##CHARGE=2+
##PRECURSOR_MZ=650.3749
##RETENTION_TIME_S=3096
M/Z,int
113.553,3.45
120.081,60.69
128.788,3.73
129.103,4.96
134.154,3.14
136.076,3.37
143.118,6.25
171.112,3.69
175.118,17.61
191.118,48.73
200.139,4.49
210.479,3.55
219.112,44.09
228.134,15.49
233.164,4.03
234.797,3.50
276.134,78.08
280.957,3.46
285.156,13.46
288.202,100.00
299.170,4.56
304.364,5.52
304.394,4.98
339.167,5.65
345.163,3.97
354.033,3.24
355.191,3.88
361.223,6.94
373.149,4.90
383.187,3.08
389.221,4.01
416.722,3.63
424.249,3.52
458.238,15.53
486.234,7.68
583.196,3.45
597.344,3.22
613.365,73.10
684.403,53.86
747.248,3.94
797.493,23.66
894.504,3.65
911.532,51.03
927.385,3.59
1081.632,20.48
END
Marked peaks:
mz,ion
175.118,y1 +R
288.202,y2 +L
613.365,y5 +PLD
684.403,y6 +A
797.493,y7 +L
911.532,y8 +N
1081.632,y10 +GL
219.112,b2 +AF
276.134,b3 +G
389.221,b4 +L
894.504,y8-NH3
486.234,b5-NH3
191.118,a2
361.223,a4
143.118,int GL-CO
171.112,int GL
200.139,int LN-CO
228.134,int LN
285.156,int GLN
299.170,int NLA
120.081,imm. F
Best match: AFGLNLAPLDLR, probability 0.99
Monoisotopic mass: 1298.7347 Da | Explained intensity: 86% | Source protein: phosphoenolpyruvate carboxylase (PCOR1329_LOCUS59042, A0ABN9VP32) | Precursor neutral mass: 1298.735 Da | Order not fixed by the main ion series: A1-F2, P8-D10

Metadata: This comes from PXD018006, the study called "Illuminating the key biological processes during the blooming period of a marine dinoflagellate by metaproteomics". Source organism: Prorocentrum donghaiense. The sample: material: cells (field phytoplankton); setting: coastal sea, dinoflagellate bloom area; extract: tryptic peptides, high-pH reversed-phase fraction. Peptides were produced with trypsin as the protease. Peptides were fragmented with HCD and the spectra were recorded on Q Exactive HF.